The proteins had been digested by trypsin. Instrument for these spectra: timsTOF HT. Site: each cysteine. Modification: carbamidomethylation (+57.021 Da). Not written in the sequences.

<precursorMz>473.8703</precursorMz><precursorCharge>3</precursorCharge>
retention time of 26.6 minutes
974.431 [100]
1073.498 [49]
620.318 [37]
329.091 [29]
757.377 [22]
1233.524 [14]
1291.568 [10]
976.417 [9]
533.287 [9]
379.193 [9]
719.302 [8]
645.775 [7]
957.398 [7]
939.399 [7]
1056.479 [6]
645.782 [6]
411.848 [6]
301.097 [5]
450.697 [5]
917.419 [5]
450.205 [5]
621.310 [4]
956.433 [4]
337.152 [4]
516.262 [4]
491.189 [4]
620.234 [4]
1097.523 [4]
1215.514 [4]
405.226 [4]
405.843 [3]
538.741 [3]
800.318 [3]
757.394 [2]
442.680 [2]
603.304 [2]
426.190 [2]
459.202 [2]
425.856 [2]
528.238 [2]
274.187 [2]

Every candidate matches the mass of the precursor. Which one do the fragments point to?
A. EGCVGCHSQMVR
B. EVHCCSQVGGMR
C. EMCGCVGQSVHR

Choose A, EGCVGCHSQMVR. Match counts for b and y ions: 12 for A, 1 for B and 1 for C.

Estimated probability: 99%
Fragment matches: 274.187 [y2], 329.091 [b3-H2O], 379.193 [y6^2], 405.226 [y3], 411.848 [y10^3], 450.205 [y7-H2O^2], 450.697 [y7-NH3^2], 459.202 [y7^2], 516.262 [y4-NH3], 533.287 [y4], 620.318 [y5], 645.775 [y11^2], 757.377 [y6], 917.419 [y7], 957.398 [y8-NH3], 974.431 [y8], 1056.479 [y9-NH3], 1073.498 [y9], 1215.514 [y10-H2O], 1233.524 [y10]